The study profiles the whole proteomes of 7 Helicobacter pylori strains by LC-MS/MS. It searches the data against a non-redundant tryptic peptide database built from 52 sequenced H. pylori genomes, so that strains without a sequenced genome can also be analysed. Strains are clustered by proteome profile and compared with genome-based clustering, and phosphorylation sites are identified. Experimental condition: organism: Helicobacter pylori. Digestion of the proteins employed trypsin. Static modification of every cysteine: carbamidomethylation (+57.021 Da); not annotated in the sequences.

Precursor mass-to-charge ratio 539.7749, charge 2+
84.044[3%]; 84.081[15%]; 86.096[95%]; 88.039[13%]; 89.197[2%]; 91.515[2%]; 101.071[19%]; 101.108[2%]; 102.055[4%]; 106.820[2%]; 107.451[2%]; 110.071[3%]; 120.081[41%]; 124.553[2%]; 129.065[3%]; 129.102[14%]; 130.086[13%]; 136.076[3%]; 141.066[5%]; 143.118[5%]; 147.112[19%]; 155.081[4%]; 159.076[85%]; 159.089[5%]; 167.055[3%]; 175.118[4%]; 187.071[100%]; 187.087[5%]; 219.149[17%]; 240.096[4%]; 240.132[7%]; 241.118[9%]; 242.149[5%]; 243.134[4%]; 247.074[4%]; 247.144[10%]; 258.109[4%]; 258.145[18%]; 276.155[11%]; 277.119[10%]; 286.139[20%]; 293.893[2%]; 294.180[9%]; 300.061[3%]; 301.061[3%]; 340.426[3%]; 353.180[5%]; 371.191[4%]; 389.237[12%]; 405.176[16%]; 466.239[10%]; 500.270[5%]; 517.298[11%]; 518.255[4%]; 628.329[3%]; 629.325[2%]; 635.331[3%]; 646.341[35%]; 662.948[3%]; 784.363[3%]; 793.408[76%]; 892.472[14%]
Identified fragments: 147.112: y1 +K; 276.155: y2 +E; 389.237: y3 +L; 517.298: y4 +Q; 646.341: y5 +E; 793.408: y6 +F; 892.472: y7 +V; 187.071: b2 +DA; 286.139: b3 +V; 129.102: y1-18; 130.086: y1-17; 500.270: y4-17; 628.329: y5-18; 88.039: a1; 159.076: a2; 258.145: a3; 219.149: VF-28 internal; 240.096: EQ-18 internal; 242.149: QL internal; 243.134: LE internal; 247.144: VF internal; 258.109: EQ internal; 277.119: FE internal; 353.180: EQL-18 internal; 371.191: EQL internal; 405.176: FEQ internal; 84.044: E-18 immonium; 84.081: K-17 immonium; 86.096: L/I immonium; 101.071: Q immonium; 101.108: K immonium; 102.055: E immonium; 120.081: F immonium
Potential peptides:
- DAVFEQLEK | confident, 99%
Elemental formula: C48H75N11O17
Precursor mass error: +0.9 ppm
Share of listed intensity explained: 86%
Bond coverage: 7 of 8
Source protein: Arginine--tRNA ligase (argS, P56128)
Residues: 259-267
Organism: Helicobacter pylori